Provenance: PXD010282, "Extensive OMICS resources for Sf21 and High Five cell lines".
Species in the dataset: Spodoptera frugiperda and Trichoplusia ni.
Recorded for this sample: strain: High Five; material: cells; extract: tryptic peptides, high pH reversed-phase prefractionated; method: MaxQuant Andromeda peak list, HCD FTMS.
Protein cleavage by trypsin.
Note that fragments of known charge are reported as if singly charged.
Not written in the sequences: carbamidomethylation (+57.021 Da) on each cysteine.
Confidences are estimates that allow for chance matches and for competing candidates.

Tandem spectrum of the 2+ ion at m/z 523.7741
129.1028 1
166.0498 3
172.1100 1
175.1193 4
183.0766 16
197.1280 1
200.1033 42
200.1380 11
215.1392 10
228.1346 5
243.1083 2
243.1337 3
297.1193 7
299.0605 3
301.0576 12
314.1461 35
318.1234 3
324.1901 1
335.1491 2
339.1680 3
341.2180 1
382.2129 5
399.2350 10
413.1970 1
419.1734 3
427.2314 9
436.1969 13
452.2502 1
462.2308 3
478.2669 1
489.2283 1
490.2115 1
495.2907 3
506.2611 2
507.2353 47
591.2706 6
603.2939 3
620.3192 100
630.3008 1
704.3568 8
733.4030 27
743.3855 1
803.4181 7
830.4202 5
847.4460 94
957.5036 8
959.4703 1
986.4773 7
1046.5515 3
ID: AQNIIATCR, firm
PTMs: only the fixed ones; Formula: C42H75N15O14S; Calculated monoisotopic mass: 1045.5339 Da; Precursor error: -0.2 ppm; Share of listed intensity explained: 82%; Protein: Uncharacterized protein LOC113504571 (LOC113504571, A0A7E5WPP9); Location: 27-35; Taxon: Trichoplusia ni; Residues whose order the peaks leave open: A1-Q2
Interpreted peaks: 175.1193 is y1, 335.1491 is y2, 436.1969 is y3, 507.2353 is y4, 620.3192 is y5, 733.4030 is y6, 847.4460 is y7, 200.1033 is b2, 314.1461 is b3, 427.2314 is b4, 318.1234 is y2-NH3, 419.1734 is y3-NH3, 489.2283 is y4-H2O, 490.2115 is y4-NH3, 603.2939 is y5-NH3, 830.4202 is y7-NH3, 183.0766 is b2-NH3, 297.1193 is b3-NH3, 172.1100 is a2, 399.2350 is a4, 200.1380 is int(NI-CO), 228.1346 is int(NI), 243.1083 is int(QN), 341.2180 is int(NII)